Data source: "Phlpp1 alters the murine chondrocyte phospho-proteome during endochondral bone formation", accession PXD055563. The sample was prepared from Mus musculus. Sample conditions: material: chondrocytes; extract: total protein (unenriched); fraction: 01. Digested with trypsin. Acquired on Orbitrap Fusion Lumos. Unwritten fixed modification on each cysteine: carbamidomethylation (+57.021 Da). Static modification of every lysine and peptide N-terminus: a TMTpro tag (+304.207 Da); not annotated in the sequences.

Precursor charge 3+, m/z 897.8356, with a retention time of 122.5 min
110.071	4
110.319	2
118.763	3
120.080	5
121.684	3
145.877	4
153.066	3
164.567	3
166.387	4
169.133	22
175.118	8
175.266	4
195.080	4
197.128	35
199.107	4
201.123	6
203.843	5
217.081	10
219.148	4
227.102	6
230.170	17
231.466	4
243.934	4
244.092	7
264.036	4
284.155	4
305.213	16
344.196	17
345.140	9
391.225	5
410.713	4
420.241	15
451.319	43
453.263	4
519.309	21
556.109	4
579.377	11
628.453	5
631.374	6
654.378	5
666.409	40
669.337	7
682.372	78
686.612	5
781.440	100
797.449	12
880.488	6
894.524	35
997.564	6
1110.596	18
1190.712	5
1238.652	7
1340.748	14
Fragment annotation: 451.319: y1 +K, 579.377: y2 +Q, 666.409: y3 +S, 797.449: y4 +M, 997.564: y6 +VT, 1340.748: y9 +PVF, 420.241: b1 +D, 519.309: b2 +V, 682.372: b3 +Y, 781.440: b4 +V, 894.524: b5 +I, 1110.596: b7 +TD, 1238.652: b8 +Q, 880.488: y5-H2O, 654.378: a3, 169.133: int(PV-CO), 197.128: int(PV), 201.123: int(VT), 217.081: int(TD), 244.092: int(DQ), 344.196: int(PVF), 345.140: int(TDQ), 120.080: immonium F, 305.213: intact tag
Rank 1: DVYVITDQIPVFVTMSQK
Confidence: very high
Lower-ranked matches: none in contention
Modifications: only the fixed ones
Monoisotopic mass: 2690.4850 Da
Mass error: -0.0 ppm
Share of listed intensity explained: 80%
Backbone bonds with an ion: 13 of 17
Protein match: Transmembrane glycoprotein NMB (Gpnmb, Q99P91)
Position in protein: 228-245